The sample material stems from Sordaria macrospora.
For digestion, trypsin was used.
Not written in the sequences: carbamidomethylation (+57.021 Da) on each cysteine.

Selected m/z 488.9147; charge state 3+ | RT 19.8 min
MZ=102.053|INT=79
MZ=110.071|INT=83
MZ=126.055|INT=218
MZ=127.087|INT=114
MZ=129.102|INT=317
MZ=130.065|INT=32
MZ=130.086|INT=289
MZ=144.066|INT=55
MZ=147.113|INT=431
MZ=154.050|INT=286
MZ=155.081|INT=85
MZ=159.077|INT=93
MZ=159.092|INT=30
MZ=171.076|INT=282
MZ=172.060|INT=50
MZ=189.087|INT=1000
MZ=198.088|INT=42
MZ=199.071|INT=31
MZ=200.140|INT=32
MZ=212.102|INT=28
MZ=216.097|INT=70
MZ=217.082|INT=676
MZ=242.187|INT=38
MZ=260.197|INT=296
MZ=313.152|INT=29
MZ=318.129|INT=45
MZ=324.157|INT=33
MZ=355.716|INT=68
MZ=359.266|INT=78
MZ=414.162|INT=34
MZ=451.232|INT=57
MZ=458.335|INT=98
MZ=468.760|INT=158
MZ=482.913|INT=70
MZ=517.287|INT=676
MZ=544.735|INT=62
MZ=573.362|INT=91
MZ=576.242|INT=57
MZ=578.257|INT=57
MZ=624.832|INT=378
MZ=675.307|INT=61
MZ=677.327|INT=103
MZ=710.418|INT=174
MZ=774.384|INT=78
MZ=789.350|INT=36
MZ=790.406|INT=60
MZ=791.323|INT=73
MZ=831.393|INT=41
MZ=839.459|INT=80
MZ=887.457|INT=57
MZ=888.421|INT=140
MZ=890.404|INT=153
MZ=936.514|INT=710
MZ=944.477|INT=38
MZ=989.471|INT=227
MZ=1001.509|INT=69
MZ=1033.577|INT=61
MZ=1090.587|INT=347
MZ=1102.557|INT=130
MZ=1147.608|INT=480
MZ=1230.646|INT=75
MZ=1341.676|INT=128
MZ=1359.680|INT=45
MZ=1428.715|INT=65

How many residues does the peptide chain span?
14 residues.

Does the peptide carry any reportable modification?
None.

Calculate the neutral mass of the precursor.
First m/z − 1.00728, then × 3: 1463.722 Da.

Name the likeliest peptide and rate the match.
SETGGPPEHDVVLK
Confidence: 99%

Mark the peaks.
imm(H) at 110.071; int GP-CO at 127.087; y1-H2O at 129.102; y1-NH3 at 130.086; y1 at 147.113; int GP at 155.081; int TG at 159.077; a2 at 189.087; int TGG-H2O at 198.088; b2-H2O at 199.071; int GGP at 212.102; int TGG at 216.097; b2 at 217.082; y2-H2O at 242.187; y2 at 260.197; int TGGP at 313.152; b3 at 318.129; int PPE at 324.157; y6(2+) at 355.716; y3 at 359.266; b5-H2O at 414.162; int HDVV at 451.232; y4 at 458.335; y8(2+) at 468.760; p-H2O(3+) at 482.913; y9(2+) at 517.287; b11-H2O(2+) at 544.735; y5 at 573.362; int PPEHD at 576.242; int PEHDV at 578.257; y12(2+) at 624.832; int PPEHDV at 675.307; int PEHDVV at 677.327; y6 at 710.418; y7 at 839.459; y8 at 936.514; y9 at 1033.577; y10 at 1090.587; y11 at 1147.608; y12-H2O at 1230.646; y13-H2O at 1359.680